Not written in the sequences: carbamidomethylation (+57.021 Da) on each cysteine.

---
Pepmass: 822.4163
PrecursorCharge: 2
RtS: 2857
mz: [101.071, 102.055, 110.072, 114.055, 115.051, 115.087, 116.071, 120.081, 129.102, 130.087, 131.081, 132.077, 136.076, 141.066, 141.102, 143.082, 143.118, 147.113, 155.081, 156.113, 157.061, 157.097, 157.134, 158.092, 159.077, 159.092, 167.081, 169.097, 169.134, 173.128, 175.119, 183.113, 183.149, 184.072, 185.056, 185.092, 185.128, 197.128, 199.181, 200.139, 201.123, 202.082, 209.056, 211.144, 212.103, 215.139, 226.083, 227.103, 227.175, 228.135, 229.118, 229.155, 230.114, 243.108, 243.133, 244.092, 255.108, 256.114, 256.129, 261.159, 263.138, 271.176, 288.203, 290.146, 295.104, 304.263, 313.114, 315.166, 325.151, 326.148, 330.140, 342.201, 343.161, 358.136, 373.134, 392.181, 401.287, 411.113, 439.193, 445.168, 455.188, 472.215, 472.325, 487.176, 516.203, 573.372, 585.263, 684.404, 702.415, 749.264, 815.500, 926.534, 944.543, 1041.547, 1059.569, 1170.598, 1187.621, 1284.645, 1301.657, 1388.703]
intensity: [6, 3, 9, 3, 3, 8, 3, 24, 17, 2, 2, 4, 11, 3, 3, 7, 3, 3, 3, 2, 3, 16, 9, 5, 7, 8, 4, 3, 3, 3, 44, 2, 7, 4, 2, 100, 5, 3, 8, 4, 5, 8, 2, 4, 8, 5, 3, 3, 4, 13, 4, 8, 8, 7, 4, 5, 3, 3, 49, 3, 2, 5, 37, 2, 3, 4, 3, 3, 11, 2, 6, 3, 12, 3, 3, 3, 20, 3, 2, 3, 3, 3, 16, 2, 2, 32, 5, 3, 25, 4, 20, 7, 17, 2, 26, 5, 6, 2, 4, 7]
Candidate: [Acetyl]-AAASNQDELETAILR (99%)
Calculated mass: 1642.8162 Da; Precursor mass error: +1.1 ppm; Intensity explained: 75%; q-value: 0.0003
Interpreted peaks:
175.119	y1
288.203	y2
401.287	y3
472.325	y4
573.372	y5
702.415	y6
815.500	y7
944.543	y8
1059.569	y9
1187.621	y10
1388.703	y12
114.055	b1
185.092	b2
256.129	b3
343.161	b4
585.263	b6
158.092	y1-NH3
271.176	y2-NH3
684.404	y6-H2O
926.534	y8-H2O
1170.598	y10-NH3
1284.645	y11-NH3
167.081	b2-H2O
325.151	b4-H2O
439.193	b5-H2O
157.097	a2
228.135	a3
315.166	a4
115.087	internal AA-CO
131.081	internal AS-CO
141.066	internal AS-H2O
143.082	internal AA
157.134	internal AI-CO
159.077	internal AS
184.072	internal SN-H2O
185.128	internal AI
199.181	internal IL-CO
202.082	internal SN
212.103	internal AAS-H2O
215.139	internal EL-CO
227.175	internal IL
230.114	internal AAS
243.108	internal NQ
243.133	internal EL
244.092	internal QD
330.140	internal SNQ
358.136	internal NQD
373.134	internal QDE
445.168	internal SNQD
487.176	internal NQDE
101.071	immonium Q
102.055	immonium E

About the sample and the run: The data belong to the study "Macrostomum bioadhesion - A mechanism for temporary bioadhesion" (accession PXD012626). Organism: Macrostomum lignano. Conditions of this sample: strain: DV1. The protease used was trypsin. The fragmentation method was HCD, and the measurements were made on Q Exactive.